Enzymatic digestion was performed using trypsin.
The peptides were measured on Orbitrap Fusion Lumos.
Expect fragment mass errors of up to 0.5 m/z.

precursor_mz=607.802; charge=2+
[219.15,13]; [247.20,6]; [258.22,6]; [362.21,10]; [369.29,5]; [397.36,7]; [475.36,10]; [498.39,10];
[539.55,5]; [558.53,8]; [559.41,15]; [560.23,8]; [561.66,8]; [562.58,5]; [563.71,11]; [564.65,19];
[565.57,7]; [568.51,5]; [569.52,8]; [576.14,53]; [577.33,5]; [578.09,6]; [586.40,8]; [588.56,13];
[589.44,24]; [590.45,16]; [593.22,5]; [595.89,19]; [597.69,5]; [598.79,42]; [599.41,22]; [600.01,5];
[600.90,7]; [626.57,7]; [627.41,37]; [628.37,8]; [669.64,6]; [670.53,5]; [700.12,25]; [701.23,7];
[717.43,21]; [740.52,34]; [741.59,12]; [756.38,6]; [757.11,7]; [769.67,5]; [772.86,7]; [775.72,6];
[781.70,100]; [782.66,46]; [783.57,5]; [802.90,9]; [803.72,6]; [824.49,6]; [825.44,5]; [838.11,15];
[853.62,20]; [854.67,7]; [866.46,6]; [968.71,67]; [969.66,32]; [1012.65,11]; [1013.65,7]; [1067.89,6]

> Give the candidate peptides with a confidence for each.
1. M[Oxidation]VDLLETYSK | high

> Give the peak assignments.
219.15 is a2, 247.20 is b2, 362.21 is b3, 397.36 is y3, 475.36 is b4, 498.39 is y4, 588.56 is b5, 598.79 is precursor-H2O 2+, 627.41 is y5, 628.37 is y5 isotope, 717.43 is b6, 740.52 is y6, 741.59 is y6 isotope, 853.62 is y7, 854.67 is y7 isotope, 968.71 is y8, 969.66 is y8 isotope

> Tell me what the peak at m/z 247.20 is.
The peak at m/z 247.20 comes from b2, that is, the first 2 residues (MV), charge 1+.

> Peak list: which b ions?
b2, b3, b4, b5 and b6.